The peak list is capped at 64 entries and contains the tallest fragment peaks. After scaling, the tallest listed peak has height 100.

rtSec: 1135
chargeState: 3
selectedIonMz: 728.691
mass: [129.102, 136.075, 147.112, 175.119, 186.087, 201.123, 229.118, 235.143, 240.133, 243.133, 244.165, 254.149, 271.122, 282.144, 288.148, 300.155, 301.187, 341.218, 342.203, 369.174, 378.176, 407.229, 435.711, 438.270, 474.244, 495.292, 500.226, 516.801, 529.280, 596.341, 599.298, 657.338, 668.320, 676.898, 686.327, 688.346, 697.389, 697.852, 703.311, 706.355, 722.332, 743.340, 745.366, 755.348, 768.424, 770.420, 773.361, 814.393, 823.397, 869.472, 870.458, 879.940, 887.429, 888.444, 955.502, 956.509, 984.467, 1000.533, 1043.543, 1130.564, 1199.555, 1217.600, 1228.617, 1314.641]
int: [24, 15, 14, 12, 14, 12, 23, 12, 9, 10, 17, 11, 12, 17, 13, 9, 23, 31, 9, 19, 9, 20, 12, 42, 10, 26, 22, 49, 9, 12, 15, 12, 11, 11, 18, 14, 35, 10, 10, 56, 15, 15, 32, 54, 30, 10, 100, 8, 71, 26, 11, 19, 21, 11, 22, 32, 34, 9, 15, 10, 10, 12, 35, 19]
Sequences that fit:
1. MRPDVSSPPSSSSTATTGPPPK 0.99
Modifications: none
Elemental formula: C91H150N26O34S
Matched intensity: 57%
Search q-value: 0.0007
Species: Homo sapiens
Annotation:
y(1): 147.11
y(2): 244.17
y(3): 341.22
y(4): 438.27
y(5): 495.29
y(6): 596.34
y(7): 697.39
y(8): 768.42
y(9): 869.47
y(10): 956.51
y(11): 1043.54
y(12): 1130.56
y(13): 1217.60
y(14): 1314.64
y(15)++: 706.36
b(2): 288.15
b(4): 500.23
b(5): 599.30
b(5)++: 300.16
b(6): 686.33
b(7): 773.36
b(8)++: 435.71
y(1)-H2O: 129.10
y(15)-NH3++: 697.85
b(2)-NH3: 271.12
b(6)-H2O: 668.32
b(7)-H2O: 755.35
b(7)-H2O++: 378.18
a(7): 745.37
int. SPP: 282.14
int. SSPP: 369.17

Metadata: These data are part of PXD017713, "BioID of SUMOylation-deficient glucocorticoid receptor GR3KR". The sample material stems from Homo sapiens. Conditions of this sample: strain: Flp-In 293 T-REx; material: cells; genotype: BirA*-GR3KR SUMOylation-deficient glucocorticoid receptor (K277,293,703R), tetracycline-inducible; treatment: dexamethasone; time: 6 h; extract: Strep-Tactin biotin pull-down. The digest was prepared with trypsin. The instrument was LTQ Orbitrap Elite, and the fragmentation method was HCD.